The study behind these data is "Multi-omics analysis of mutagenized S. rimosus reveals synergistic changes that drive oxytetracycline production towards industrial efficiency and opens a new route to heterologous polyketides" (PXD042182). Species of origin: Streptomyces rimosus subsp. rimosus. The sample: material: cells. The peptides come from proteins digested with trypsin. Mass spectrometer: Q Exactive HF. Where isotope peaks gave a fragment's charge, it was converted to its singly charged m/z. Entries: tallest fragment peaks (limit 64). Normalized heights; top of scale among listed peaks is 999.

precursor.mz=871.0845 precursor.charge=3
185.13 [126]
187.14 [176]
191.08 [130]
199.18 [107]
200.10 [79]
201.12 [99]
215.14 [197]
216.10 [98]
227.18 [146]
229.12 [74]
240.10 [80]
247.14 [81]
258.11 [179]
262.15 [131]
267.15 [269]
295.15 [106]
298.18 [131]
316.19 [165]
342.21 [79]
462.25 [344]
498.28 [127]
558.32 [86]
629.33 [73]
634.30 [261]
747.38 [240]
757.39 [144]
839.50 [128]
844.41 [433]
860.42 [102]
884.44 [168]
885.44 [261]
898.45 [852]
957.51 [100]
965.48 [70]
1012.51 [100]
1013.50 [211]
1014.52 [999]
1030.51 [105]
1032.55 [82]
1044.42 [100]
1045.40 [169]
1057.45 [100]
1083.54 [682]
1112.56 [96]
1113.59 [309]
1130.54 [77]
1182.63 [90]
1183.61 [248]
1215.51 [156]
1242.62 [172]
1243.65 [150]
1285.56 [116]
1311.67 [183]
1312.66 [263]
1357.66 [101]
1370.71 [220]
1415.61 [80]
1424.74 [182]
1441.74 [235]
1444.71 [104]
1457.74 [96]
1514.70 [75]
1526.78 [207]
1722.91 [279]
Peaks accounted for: 262.15 y2; 498.28 y4; 629.33 y5; 757.39 y6; 844.41 y7; 1014.52 y9; 1113.59 y10; 1242.62 y11; 1370.71 y12; 1441.74 y13; 885.44 y16++; 1130.54 y20++; 295.15 b2; 1057.45 b9; 267.15 a2
Sequence: FFGNM(+15.99)TQSQIAQEVGISQMHVSR
Confidence: 99%
Other contenders: -
Mods: oxidation on M5; Elemental formula: C111H175N33O36S2; Theoretical neutral mass: 2610.2319 Da; Explained intensity: 31%; Backbone bonds with an ion: 14 of 22; From protein: RNA polymerase sigma factor SigF (sigF3, A0ABY3Z0P2); Position in protein: 281-303; Species: Streptomyces rimosus